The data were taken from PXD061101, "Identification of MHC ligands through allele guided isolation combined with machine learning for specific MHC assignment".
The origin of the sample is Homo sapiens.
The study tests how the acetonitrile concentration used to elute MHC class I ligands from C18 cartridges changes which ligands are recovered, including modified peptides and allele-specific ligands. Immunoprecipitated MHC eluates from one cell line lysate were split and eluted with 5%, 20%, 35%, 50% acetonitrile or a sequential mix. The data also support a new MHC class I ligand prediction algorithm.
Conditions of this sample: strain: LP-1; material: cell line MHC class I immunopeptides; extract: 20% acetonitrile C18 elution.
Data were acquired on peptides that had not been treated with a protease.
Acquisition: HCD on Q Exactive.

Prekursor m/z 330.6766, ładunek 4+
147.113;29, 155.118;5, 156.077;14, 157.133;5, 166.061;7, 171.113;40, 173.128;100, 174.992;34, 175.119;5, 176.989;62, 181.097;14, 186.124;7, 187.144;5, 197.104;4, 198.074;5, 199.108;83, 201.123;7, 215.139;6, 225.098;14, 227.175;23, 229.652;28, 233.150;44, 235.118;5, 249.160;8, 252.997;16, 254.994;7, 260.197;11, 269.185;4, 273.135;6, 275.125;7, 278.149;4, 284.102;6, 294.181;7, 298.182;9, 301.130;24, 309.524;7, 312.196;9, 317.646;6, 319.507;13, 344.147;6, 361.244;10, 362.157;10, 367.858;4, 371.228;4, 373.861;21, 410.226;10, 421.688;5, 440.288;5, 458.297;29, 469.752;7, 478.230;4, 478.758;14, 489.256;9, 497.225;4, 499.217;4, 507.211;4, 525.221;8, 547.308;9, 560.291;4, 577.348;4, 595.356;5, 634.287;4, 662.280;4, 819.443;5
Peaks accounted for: {"147.113": "y1 +K", "260.197": "y2 +L", "361.244": "y3 +T", "458.297": "y4 +P", "229.652": "y4^2", "595.356": "y5 +H", "298.182": "y5^2", "819.443": "y7 +SH", "410.226": "y7^2", "478.758": "y8^2 +H", "319.507": "y8^3", "560.291": "y9^2 +Y", "373.861": "y9^3", "201.123": "b2 +SI", "440.288": "y4-18", "577.348": "y5-18", "469.752": "y8-18^2", "173.128": "a2", "344.147": "int(HSH-18)", "362.157": "int(HSH)", "499.217": "int(HSHH)", "525.221": "int(YHSH)"}
Top candidate: SIYHSHHPTLK - very high, 99%
PTMs: none; Elemental formula: C60H90N18O16; Calculated monoisotopic mass: 1318.6782 Da; Precursor mass error: -0.7 ppm; Protein match: Dynamin-like GTPase OPA1, mitochondrial (OPA1, O60313); Position in protein: 39-49; Organism: Homo sapiens; Measured neutral mass: 1318.677 Da